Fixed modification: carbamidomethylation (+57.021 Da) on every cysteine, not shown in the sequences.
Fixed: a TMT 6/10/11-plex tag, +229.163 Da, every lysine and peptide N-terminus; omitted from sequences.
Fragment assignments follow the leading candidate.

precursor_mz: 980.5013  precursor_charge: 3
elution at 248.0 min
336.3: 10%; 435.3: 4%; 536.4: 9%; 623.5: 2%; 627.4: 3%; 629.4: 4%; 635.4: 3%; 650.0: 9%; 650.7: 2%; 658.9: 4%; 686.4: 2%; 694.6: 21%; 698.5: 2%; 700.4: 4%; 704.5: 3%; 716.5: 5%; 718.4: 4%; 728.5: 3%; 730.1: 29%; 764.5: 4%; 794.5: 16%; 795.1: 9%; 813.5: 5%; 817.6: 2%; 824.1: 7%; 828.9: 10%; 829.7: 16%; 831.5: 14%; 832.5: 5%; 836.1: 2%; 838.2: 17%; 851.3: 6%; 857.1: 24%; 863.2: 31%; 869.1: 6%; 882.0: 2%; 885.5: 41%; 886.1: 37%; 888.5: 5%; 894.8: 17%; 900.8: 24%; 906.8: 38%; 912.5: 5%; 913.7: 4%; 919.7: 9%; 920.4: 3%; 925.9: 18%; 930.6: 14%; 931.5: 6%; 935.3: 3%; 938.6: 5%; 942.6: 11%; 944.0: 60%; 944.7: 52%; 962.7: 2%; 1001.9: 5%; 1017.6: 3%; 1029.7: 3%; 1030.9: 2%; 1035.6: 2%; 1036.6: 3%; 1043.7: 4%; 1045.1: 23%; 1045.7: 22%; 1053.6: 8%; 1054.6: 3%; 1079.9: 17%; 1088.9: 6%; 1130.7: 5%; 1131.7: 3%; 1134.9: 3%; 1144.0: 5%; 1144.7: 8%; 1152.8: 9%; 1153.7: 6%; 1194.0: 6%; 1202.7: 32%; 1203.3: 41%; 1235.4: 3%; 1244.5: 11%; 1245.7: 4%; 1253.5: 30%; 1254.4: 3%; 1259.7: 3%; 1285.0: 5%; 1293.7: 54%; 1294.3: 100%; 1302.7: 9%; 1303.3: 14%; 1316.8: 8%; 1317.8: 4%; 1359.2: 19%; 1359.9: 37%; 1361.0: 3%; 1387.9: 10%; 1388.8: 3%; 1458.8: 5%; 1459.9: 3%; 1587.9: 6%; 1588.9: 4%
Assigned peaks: y3 +IGF at 336.3, y4 +V at 435.3, y5 +T at 536.4, y6 +V at 635.4, y7 +E at 764.5, y8 +S at 851.3, y9 +S at 938.6, y10 +D at 1053.6, y11 +V at 1152.8, b5 at 627.4, b6 +T at 728.5, b8 +TL at 942.6, b9 +S at 1029.7, b10 +D at 1144.7, b12 +TA at 1316.8, b13 2+ +A at 694.6, b14 +A at 1458.8, b14 2+ at 730.1, b15 +E at 1587.9, b15 2+ at 794.5, b16 2+ +S at 838.2, b17 2+ +L at 894.8, b18 2+ +V at 944.0, b20 2+ +DS at 1045.1, b23 2+ +SEV at 1202.7, b24 2+ +T at 1253.5, b25 2+ +V at 1302.7, b26 2+ +I at 1359.2, y9-H2O at 920.4, b16-H2O 2+ at 828.9, b17-H2O 2+ at 885.5, b25-H2O 2+ at 1293.7, b27 2+ or b13 at 1387.9, b9 isotope at 1030.9, y10 isotope at 1054.6, y11 isotope at 1153.7, b12 isotope at 1317.8, b14 isotope at 1459.9, b15 isotope at 1588.9
Possible sequences:
  TGPAATTLSDTAAAESLVDSSEVTVIGF (prob. 0.90)
Calculated mass: 2938.4862 Da
Precursor error: -1.4 ppm
Bonds covered: 20 of 27
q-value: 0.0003
Protein: Protein disulfide-isomerase (P4hb, P04785)
Position in protein: 135-162
Taxon: Rattus norvegicus
Measured neutral mass: 2938.482 Da
Termini: one end was not made by the enzyme
Order taken from the database: T1-A5, T7-L8, T11-A12, G27-F28

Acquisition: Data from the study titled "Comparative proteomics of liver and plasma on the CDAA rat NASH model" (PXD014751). The sample derives from Rattus norvegicus. Experimental condition: strain: Han Wistar (RjHan:WI); time: 12 weeks on diet; diet: CDAA and CSAA animals mixed in one TMT plex. enzyme=trypsin. Instrument: Orbitrap Fusion Lumos (fragmentation by CID). The fragment scans are low resolution (about ±0.5 m/z).